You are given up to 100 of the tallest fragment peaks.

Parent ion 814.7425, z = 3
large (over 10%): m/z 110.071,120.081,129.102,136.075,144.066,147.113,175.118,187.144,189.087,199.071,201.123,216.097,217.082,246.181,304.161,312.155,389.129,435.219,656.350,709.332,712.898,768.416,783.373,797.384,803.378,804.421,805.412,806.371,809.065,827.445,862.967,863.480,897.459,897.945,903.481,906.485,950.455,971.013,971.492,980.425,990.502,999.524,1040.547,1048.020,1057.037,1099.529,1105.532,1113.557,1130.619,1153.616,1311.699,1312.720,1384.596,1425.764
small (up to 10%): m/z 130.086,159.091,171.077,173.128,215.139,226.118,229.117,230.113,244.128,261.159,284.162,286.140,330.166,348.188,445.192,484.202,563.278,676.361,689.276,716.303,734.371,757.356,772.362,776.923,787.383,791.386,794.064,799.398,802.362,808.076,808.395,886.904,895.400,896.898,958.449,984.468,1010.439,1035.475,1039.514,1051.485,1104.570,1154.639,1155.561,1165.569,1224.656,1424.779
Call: DTIDGESATQISALHVQLQSSNK
Confidence: 99%
Alternatives: none
Modified residues: none
Precursor error: +0.9 ppm
Share of listed intensity explained: 61%
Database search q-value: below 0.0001
Observed mass: 2441.206 Da
Annotated peaks:
m/z 1057.037: y20²⁺
m/z 906.485: y17²⁺
m/z 999.524: y19²⁺
m/z 217.082: b2
m/z 312.155: b3-H2O
m/z 1311.699: y12
m/z 189.087: a2
m/z 129.102: y1-H2O
m/z 827.445: y15²⁺
m/z 1040.547: y9
m/z 804.421: y7
m/z 862.967: y16²⁺
m/z 1048.020: b20²⁺
m/z 110.071: immonium H
m/z 903.481: y8
m/z 435.219: y4
m/z 809.065: parent-NH3³⁺
m/z 1113.557: y21²⁺
m/z 1153.616: y10
m/z 147.113: y1
m/z 199.071: b2-H2O
m/z 656.350: y12²⁺
m/z 201.123: internal-IS
m/z 768.416: y14-NH3²⁺
m/z 187.144: internal-TI-CO
m/z 389.129: internal-DGES
m/z 971.013: y18²⁺
m/z 712.898: y13²⁺
m/z 216.097: internal-QS
m/z 990.502: y19-H2O²⁺
m/z 330.166: b3
m/z 1424.779: y13
m/z 445.192: b4
m/z 776.923: y14²⁺
m/z 563.278: y5
m/z 1104.570: y21-H2O²⁺
m/z 1039.514: b20-NH3²⁺
m/z 229.117: internal-ID
m/z 244.128: y2-NH3
m/z 787.383: y7-NH3
m/z 676.361: y6
m/z 215.139: internal-TI
m/z 1224.656: y11
m/z 130.086: y1-NH3
m/z 286.140: internal-IDG
m/z 348.188: y3
m/z 261.159: y2
m/z 484.202: b5-H2O
m/z 230.113: internal-TQ
m/z 173.128: internal-IS-CO

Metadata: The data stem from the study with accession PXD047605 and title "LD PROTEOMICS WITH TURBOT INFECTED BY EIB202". Organism(s): Scophthalmus maximus. The sample: material: liver lipid droplets; time: 48 hours post-injection; treatment: PBS injection (control). The proteins had been digested by trypsin. Which instrument and fragmentation? Q Exactive HF and HCD.